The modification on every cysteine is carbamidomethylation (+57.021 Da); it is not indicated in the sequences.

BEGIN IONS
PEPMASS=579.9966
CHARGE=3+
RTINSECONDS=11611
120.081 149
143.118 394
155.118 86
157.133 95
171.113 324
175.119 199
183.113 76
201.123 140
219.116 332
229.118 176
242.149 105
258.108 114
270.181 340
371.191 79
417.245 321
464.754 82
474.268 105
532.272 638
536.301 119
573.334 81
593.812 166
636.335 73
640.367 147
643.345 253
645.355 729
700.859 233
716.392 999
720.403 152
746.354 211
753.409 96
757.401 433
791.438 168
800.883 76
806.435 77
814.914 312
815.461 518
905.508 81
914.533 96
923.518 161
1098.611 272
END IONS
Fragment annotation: 143.118 a(2), 171.113 b(2), 175.119 y(1), 201.123 internal-LD-CO, 229.118 internal-LD, 242.149 internal-LQ, 258.108 internal-QE, 270.181 b(3), 371.191 internal-LQE, 417.245 y(3), 532.272 y(4), 640.367 b(6), 645.355 y(5), 716.392 y(6), 806.435 b(8)-H2O, 815.461 y(7), 905.508 b(9)-H2O, 914.533 y(8), 923.518 b(9), 1098.611 y(10)
Best match: GIVLQEPSVVALDLER (0.99)
PTMs: none
Monoisotopic mass: 1736.9672 Da
Precursor mass error: +0.4 ppm
Explained intensity: 64%
Residues whose order the peaks leave open: G1-I2, L4-E6, P7-S8, L14-E15

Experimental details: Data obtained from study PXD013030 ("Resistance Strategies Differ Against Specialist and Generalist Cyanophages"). Recorded for this sample: organism: Synechococcus; treatment: uninfected. Protease: trypsin. Which instrument and fragmentation? Q Exactive and HCD.